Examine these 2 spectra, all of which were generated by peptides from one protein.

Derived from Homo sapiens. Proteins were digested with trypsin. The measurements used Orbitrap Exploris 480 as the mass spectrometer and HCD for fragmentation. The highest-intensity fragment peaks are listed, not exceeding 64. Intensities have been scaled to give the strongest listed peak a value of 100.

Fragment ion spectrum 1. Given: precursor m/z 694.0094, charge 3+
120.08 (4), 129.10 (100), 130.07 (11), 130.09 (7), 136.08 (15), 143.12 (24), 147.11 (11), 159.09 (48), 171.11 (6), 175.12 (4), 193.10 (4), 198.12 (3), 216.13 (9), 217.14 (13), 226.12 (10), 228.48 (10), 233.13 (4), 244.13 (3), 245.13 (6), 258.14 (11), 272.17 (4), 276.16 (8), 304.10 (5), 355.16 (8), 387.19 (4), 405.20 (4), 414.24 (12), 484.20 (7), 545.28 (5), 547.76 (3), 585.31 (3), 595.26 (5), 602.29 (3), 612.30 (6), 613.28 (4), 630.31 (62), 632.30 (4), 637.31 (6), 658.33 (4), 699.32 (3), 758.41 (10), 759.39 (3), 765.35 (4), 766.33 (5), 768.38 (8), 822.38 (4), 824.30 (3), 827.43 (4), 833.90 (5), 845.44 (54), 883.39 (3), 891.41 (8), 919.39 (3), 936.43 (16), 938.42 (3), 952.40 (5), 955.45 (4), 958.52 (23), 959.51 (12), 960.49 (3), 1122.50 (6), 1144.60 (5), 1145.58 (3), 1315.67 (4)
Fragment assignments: [(129.10, "y1-H2O"), (630.31, "y5"), (845.44, "y7"), (159.09, "imm. W"), (143.12, "a2"), (958.52, "y8"), (936.43, "b9"), (136.08, "imm. Y"), (414.24, "b4"), (147.11, "y1"), (258.14, "y2-H2O"), (226.12, "internal PQ"), (758.41, "y6"), (216.13, "internal SK"), (891.41, "y15^2+"), (768.38, "y13^2+"), (276.16, "y2"), (355.16, "internal PQE"), (130.09, "y1-NH3"), (484.20, "internal PQEE"), (612.30, "y5-H2O"), (1122.50, "b10"), (171.11, "b2"), (637.31, "y16^3+"), (833.90, "y14^2+"), (545.28, "b5"), (1144.60, "y9"), (304.10, "internal DMG"), (822.38, "b8"), (827.43, "y7-H2O"), (405.20, "y3"), (1315.67, "y11"), (387.19, "y3-H2O"), (658.33, "y11^2+"), (955.45, "y16^2+"), (613.28, "y5-NH3"), (919.39, "b9-NH3"), (244.13, "internal KD"), (198.12, "internal PQ-CO")]
Candidate peptides:
1. GLKDMGYGNWISKPQEEK | very high, 99%

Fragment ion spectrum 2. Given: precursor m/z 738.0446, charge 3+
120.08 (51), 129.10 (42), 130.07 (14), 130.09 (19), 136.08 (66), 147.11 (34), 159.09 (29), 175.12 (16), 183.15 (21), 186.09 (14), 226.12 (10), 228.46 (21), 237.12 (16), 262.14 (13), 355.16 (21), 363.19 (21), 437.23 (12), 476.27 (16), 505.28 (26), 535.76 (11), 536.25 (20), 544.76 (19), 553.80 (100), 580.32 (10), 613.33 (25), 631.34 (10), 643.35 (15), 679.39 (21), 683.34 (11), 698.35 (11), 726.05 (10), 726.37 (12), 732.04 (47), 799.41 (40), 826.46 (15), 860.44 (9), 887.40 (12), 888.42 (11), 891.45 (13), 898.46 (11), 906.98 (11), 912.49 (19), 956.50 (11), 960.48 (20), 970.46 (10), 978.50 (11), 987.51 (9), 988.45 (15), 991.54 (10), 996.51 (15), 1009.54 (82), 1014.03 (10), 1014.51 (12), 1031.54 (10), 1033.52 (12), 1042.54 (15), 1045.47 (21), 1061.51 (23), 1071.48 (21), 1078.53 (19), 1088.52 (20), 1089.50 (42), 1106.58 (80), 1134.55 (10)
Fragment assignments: [(553.80, "y9^2+"), (1009.54, "y8"), (1106.58, "y9"), (136.08, "imm. Y"), (732.04, "parent-H2O^3+"), (129.10, "y1-H2O"), (1089.50, "b10-NH3"), (799.41, "y6"), (147.11, "y1"), (159.09, "imm. W"), (505.28, "y8^2+"), (613.33, "y5"), (363.19, "y3"), (1088.52, "b10-H2O"), (912.49, "y7"), (130.09, "y1-NH3"), (544.76, "b10-H2O^2+"), (476.27, "y4"), (1042.54, "y18^2+"), (988.45, "b9-NH3"), (186.09, "b2"), (262.14, "y2"), (1033.52, "b18^2+"), (887.40, "b8-NH3"), (437.23, "internal IWH"), (906.98, "y15^2+"), (698.35, "b13-H2O^2+"), (898.46, "y15-NH3^2+"), (956.50, "y16^2+"), (991.54, "y8-H2O"), (631.34, "internal PPIWH"), (1014.03, "y17^2+")]
Candidate peptides:
1. QGDVYRQGTTPPIWHLTDK | very high, 99%

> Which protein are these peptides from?
Double-stranded RNA-specific adenosine deaminase (ADAR, P55265).

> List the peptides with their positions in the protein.
QGDVYRQGTTPPIWHLTDK (340-358), GLKDMGYGNWISKPQEEK (1202-1219).

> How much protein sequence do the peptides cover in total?
The sequence coverage is 37 of 1226 residues, equal to 3%.